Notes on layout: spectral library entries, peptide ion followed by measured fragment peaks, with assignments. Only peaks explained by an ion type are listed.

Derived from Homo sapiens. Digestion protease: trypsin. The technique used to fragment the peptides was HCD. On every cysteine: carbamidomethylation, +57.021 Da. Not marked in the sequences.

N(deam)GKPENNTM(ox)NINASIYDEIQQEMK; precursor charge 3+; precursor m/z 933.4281
200.139/996 <NI-CO internal>
201.125/888 <SI internal>
227.105/739 <PE internal>
228.135/1055 <NI internal>
278.157/813 <y2>
283.141/1985 <b3-H2O>
301.153/1030 <b3>
389.189/685 <y3-H2O>
407.198/648 <y3>
518.228/911 <y4-NH3>
527.250/818 <b5>
535.256/1792 <y4>
550.237/681 <b10-H2O²⁺>
559.232/1199 <b10²⁺>
615.779/1232 <b11²⁺>
645.301/941 <y5-H2O>
646.289/1387 <y5-NH3>
663.317/2118 <y5>
699.814/621 <b13-NH3²⁺>
708.314/1691 <b13²⁺>
742.837/707 <b14-H2O²⁺>
743.327/1514 <b14-NH3²⁺>
755.344/623 <b7>
776.403/1702 <y6>
905.441/2375 <y7>
1002.463/597 <y8-H2O>
1003.425/1375 <b9>
1020.467/4468 <y8>
1117.466/1646 <b10>
1166.524/1063 <y9-NH3>
1183.532/10000 <y9>
1230.552/1292 <b11>
1296.620/2566 <y10>
1383.650/3342 <y11>
1454.690/1696 <y12>
1551.730/830 <y13-NH3>
1568.729/2463 <y13>
Confidence: almost certain